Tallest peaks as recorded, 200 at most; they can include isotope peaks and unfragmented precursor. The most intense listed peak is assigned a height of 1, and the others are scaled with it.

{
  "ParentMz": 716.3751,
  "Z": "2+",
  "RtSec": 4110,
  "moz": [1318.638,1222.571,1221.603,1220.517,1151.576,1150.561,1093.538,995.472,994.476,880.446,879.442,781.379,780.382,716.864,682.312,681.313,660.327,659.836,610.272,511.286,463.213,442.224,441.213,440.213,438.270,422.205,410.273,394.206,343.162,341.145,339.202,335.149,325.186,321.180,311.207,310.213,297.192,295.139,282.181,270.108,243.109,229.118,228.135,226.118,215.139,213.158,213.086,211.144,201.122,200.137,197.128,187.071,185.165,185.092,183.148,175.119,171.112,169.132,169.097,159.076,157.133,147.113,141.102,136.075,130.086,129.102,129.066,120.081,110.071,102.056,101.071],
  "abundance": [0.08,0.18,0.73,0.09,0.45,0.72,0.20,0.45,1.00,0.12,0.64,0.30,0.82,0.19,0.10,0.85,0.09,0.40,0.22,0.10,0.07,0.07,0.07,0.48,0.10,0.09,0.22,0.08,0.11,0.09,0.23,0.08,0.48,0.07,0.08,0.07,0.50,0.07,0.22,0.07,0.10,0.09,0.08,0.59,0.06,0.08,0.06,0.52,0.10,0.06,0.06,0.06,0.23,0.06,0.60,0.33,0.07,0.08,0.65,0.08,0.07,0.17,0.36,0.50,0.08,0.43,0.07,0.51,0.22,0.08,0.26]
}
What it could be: {"LPAGVDVVAFQC(+57.02)R": "99%"}
Elemental formula: C63H102N18O18S
Theoretical neutral mass: 1430.7340 Da
Share of listed intensity explained: 71%
Bond coverage: 11 of 12
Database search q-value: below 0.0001
Organism: Phaeocystis antarctica
Peaks accounted for: y1 = 175.12, y2 = 335.15, y4 = 610.27, y5 = 681.31, y6 = 780.38, y7 = 879.44, y8 = 994.48, y9 = 1093.54, y10 = 1150.56, y11 = 1221.60, y12 2+ = 659.84, b2 = 211.14, b3 = 282.18, b4 = 339.20, b5 = 438.27, a2 = 183.15, a4 = 311.21, a5 = 410.27, AG internal = 129.07, PA-CO internal = 141.10, PA internal = 169.10, VA internal = 171.11, PAG internal = 226.12, AGV internal = 228.14, PAGV internal = 325.19, AGVD internal = 343.16, PAGVD internal = 440.21, immonium Q = 101.07, immonium F = 120.08, PAGVD internal M+1 = 441.21, y5 M+1 = 682.31, y6 M+1 = 781.38, y7 M+1 = 880.45, y8 M+1 = 995.47

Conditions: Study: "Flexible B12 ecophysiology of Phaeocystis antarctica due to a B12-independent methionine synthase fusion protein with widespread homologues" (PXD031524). Source species: Phaeocystis antarctica. Digestion of the proteins employed trypsin. Spectrometer: Q Exactive.